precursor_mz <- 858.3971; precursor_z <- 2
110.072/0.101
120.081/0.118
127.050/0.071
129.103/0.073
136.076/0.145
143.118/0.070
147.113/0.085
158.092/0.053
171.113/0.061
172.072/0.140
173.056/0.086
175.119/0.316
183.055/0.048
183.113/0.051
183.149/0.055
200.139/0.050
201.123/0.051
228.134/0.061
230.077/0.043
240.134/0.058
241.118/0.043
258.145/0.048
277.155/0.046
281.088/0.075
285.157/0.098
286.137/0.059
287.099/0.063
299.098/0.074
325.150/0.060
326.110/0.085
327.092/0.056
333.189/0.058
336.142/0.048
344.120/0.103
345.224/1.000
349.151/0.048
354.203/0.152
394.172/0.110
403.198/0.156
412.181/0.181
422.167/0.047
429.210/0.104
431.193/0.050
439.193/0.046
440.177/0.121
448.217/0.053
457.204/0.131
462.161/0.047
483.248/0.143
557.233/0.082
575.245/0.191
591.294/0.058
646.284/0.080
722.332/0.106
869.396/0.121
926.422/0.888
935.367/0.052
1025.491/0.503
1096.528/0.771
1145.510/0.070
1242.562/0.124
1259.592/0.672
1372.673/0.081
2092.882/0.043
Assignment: GDGNLYAVGFMMDGIR (near certain)
Mods: none
Molecular formula: C74H114N20O23S2
Calculated mass: 1714.7807 Da
Explained intensity: 72%
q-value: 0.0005
Precursor neutral mass: 1714.780 Da
Peak identities: 120.081 = immonium F, 136.076 = immonium Y, 143.118 = int(AV-CO), 158.092 = y1-NH3+, 171.113 = int(AV), 172.072 = int(GN), 173.056 = b2+, 175.119 = y1+, 200.139 = int(NL-CO), 228.134 = int(NL), 230.077 = b3+, 277.155 = int(LY), 285.157 = int(GNL), 287.099 = int(DGN), 326.110 = b4-H2O+, 327.092 = b4-NH3+, 344.120 = b4+, 345.224 = y3+, 429.210 = a5+, 439.193 = b5-H2O+, 440.177 = b5-NH3+, 448.217 = int(GNLY), 457.204 = b5+, 591.294 = y5+, 722.332 = y6+, 869.396 = y7+, 926.422 = y8+, 1025.491 = y9+, 1096.528 = y10+, 1242.562 = y11-NH3+, 1259.592 = y11+, 1372.673 = y12+

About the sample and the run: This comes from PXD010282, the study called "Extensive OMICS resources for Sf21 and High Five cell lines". Organisms in this study: Spodoptera frugiperda and Trichoplusia ni. Sample details: strain: Sf21; material: cells; extract: tryptic peptides, high pH reversed-phase prefractionated; method: MaxQuant Andromeda peak list, HCD FTMS. Enzymatic digestion was performed using trypsin. Fragments with a clear isotope pattern were recalculated as singly charged ions.